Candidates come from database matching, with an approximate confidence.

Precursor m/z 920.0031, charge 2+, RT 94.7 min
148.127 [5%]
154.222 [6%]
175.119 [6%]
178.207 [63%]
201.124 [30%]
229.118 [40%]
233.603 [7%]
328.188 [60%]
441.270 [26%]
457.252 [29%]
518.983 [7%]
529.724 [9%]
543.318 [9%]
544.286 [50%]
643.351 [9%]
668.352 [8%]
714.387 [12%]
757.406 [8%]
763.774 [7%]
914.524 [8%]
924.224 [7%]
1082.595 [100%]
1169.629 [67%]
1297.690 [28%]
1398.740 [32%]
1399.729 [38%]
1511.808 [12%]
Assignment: DIVLTQSPASLAVSPGQR
Certainty: confident, 99%
Formula: C79H135N23O27; Calculated monoisotopic mass: 1837.9898 Da; Mass error: +1.0 ppm; Matched intensity: 74%; Order not shown by the fragments: D1-I2, P8-L11, P15-Q17
Peak identities: 1082.595 [y11+]; 1169.629 [y12+]; 328.188 [b3+]; 544.286 [y5+]; 229.118 [b2+]; 1398.740 [y14+]; 201.124 [a2+]; 457.252 [y4+]; 1297.690 [y13+]; 441.270 [b4+]; 714.387 [y7+]; 1511.808 [y15+]; 643.351 [y6+]; 757.406 [b7+]; 175.119 [y1+]

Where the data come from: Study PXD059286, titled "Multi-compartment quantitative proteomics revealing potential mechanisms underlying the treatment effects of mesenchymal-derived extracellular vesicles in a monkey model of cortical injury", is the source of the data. The sample analysed here came from Macaca mulatta. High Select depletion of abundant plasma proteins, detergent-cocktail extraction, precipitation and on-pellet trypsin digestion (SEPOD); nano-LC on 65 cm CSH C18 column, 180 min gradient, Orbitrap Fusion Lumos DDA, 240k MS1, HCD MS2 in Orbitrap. Recorded for this sample: material: depleted plasma; health: cortical injury of primary motor cortex; time: 14 days after injury (before second infusion). For digestion, trypsin was used. MS/MS on Orbitrap Fusion Lumos, fragmentation by HCD.